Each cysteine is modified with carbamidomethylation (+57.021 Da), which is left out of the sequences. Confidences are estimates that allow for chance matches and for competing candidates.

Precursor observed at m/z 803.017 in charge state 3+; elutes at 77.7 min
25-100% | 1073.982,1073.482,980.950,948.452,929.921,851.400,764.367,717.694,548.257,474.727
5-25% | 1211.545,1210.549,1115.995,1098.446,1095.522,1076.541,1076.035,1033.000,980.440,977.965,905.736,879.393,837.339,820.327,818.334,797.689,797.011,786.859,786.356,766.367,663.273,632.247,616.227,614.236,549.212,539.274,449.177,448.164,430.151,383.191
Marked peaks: {"y8": 764.367, "y9": 851.400, "y10": 948.452, "y10 2+": 474.727, "y11": 1095.522, "y11 2+": 548.257, "y12": 1210.549, "y15 2+": 786.356, "y16 2+": 879.393, "y17 2+": 929.921, "y18 2+": 980.440, "y19 2+": 1073.482, "b3": 448.164, "b4": 549.212, "b8": 1098.446, "b3-H2O": 430.151, "b5-H2O": 632.247, "b6-H2O": 818.334, "prec-H2O 3+": 797.011, "y19 2+ isotope": 1073.982}
Peptide: CTWTTWFDVDFPSPGPHGGDK
Match confidence: almost certain
Protein match: Mucin-5AC (MUC5AC, P98088) | Protein positions: 2120-2140 | Organism: Homo sapiens | Neutral mass: 2406.029 Da | Order taken from the database: C1-T2, F7-D8, P14-K21

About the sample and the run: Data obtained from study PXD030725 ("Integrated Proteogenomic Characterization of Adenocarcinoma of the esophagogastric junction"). Organism(s): Homo sapiens. Sample details: material: esophagogastric junction tissue. Cleavage enzyme: trypsin. Spectra were acquired on autoflex.